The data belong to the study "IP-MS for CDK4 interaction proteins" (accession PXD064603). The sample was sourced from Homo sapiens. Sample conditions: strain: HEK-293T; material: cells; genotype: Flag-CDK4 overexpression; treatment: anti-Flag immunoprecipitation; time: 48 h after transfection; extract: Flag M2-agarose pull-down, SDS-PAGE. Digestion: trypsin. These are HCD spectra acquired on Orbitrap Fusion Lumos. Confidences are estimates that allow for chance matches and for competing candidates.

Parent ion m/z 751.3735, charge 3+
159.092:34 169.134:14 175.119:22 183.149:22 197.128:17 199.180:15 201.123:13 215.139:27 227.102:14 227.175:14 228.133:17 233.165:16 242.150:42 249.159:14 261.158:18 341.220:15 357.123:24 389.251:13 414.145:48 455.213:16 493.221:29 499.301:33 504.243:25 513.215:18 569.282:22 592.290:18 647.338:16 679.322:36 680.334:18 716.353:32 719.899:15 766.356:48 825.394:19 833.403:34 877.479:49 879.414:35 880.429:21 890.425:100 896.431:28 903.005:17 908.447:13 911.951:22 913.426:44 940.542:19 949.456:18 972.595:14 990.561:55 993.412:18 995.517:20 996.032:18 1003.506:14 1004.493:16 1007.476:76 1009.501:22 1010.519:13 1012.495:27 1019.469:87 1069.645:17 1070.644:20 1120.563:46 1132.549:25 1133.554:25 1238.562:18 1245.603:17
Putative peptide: NFH[Carbamidomethyl]IFYQLLEGGEEETLR (prob. 60%); [Carbamidomethyl]-NFHIFYQLLEGGEEETLR (prob. 5%)
Localization is not certain.
Fragment ions for the first candidate:
159.092 34 ?
169.134 14 ?
175.119 22 y_1
183.149 22 ?
197.128 17 ?
199.180 15 ?
201.123 13 ?
215.139 27 ?
227.102 14 ?
227.175 14 ?
228.133 17 ?
233.165 16 ?
242.150 42 ?
249.159 14 ?
261.158 18 ?
341.220 15 ?
357.123 24 ?
389.251 13 y_3
414.145 48 ?
455.213 16 ?
493.221 29 ?
499.301 33 ?
504.243 25 b_7^2
513.215 18 ?
569.282 22 b_4
592.290 18 ?
647.338 16 y_5
679.322 36 ?
680.334 18 ?
716.353 32 b_5
719.899 15 ?
766.356 48 ?
825.394 19 ?
833.403 34 y_7
877.479 49 ?
879.414 35 b_6
880.429 21 ?
890.425 100 y_8
896.431 28 ?
903.005 17 ?
908.447 13 ?
911.951 22 ?
913.426 44 ?
940.542 19 ?
949.456 18 ?
972.595 14 ?
990.561 55 ?
993.412 18 ?
995.517 20 ?
996.032 18 ?
1003.506 14 ?
1004.493 16 ?
1007.476 76 b_7
1009.501 22 ?
1010.519 13 ?
1012.495 27 ?
1019.469 87 y_9
1069.645 17 ?
1070.644 20 ?
1120.563 46 b_8
1132.549 25 y_10
1133.554 25 y_10 isotope
1238.562 18 ?
1245.603 17 ?